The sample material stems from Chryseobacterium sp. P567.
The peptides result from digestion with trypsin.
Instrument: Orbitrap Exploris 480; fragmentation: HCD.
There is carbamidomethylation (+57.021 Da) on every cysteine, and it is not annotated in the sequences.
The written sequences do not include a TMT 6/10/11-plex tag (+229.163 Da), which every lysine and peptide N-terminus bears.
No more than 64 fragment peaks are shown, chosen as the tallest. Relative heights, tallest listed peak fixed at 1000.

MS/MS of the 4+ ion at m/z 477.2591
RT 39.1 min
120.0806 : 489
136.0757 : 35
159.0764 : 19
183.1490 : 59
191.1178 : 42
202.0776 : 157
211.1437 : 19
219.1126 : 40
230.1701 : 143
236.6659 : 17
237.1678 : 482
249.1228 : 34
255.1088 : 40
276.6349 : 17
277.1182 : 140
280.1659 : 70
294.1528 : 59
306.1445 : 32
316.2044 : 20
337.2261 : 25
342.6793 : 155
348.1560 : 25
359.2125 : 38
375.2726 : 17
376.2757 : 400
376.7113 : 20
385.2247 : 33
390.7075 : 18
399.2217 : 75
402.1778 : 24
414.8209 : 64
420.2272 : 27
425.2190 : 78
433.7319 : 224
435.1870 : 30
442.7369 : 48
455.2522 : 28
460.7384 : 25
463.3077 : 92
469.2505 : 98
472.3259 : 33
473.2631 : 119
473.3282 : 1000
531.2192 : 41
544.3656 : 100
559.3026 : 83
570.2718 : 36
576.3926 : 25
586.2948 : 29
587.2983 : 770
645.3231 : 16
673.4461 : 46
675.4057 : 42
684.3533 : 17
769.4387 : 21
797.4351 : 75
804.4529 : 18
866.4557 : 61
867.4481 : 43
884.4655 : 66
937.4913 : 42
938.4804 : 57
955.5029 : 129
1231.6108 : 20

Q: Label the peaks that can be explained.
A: 376.2757 y(1) +K, 473.3282 y(2) +P, 237.1678 y(2)(2+), 544.3656 y(3) +A, 675.4057 y(4) +M, 804.4529 y(5) +E, 359.2125 b(1) +E, 587.2983 b(3) +NN, 684.3533 b(4) +P, 797.4351 b(5) +L, 884.4655 b(6) +S, 955.5029 b(7) +A, 1231.6108 b(9) +FE, 570.2718 b(3)-17, 866.4557 b(6)-18, 867.4481 b(6)-17, 937.4913 b(7)-18, 938.4804 b(7)-17, 559.3026 a(3), 769.4387 a(5), 159.0764 int. SA, 183.1490 int. PL-28, 191.1178 int. AF-28, 211.1437 int. PL, 219.1126 int. AF, 249.1228 int. FE-28, 277.1182 int. FE, 306.1445 int. SAF, 348.1560 int. AFE, 435.1870 int. SAFE, 645.3231 int. PLSAFE, 120.0806 imm. F, 230.1701 cleaved tag

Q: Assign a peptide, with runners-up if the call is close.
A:
  ENNPLSAFEMAPK [confident]

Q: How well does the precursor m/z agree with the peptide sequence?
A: Computed m/z 477.2591, giving +0.1 ppm error.

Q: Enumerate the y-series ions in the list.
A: y1, y2, y3, y4 and y5.